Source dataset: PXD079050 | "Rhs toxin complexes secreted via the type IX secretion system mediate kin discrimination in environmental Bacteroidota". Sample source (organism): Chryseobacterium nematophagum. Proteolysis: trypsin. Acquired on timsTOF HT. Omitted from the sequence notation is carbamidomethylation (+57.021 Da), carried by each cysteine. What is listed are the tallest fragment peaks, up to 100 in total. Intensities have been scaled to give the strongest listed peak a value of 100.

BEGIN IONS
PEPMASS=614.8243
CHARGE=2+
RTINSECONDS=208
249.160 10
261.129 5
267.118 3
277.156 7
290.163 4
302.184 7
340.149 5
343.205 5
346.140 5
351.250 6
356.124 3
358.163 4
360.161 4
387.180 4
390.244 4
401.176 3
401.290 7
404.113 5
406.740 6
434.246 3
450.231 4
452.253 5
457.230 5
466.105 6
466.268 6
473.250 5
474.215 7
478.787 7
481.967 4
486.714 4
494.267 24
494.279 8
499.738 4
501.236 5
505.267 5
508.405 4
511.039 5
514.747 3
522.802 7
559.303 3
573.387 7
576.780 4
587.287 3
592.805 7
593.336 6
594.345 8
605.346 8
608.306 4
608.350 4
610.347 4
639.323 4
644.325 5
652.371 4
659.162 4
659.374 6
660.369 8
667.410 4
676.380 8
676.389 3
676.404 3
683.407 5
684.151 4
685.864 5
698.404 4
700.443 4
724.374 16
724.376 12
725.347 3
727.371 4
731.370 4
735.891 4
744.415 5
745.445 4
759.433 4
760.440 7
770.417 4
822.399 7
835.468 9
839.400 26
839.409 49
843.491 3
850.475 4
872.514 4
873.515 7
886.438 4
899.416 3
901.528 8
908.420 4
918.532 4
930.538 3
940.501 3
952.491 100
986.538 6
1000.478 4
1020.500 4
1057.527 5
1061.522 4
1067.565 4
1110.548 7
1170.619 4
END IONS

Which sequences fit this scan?
YILDMVFATR [very strong, 99%]

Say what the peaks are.
249.160 [a2] | 277.156 [b2] | 346.140 [int. DMV] | 360.161 [int. LDM] | 390.244 [b3] | 494.267 [y4] | 505.267 [b4] | 593.336 [y5] | 724.376 [y6] | 839.409 [y7] | 952.491 [y8]

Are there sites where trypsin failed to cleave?
There are none.

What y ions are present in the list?
y4, y5, y6, y7 and y8.

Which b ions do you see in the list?
b2, b3 and b4.

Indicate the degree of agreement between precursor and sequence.
Compared with the calculated m/z (614.8234), the error amounts to +1.5 ppm.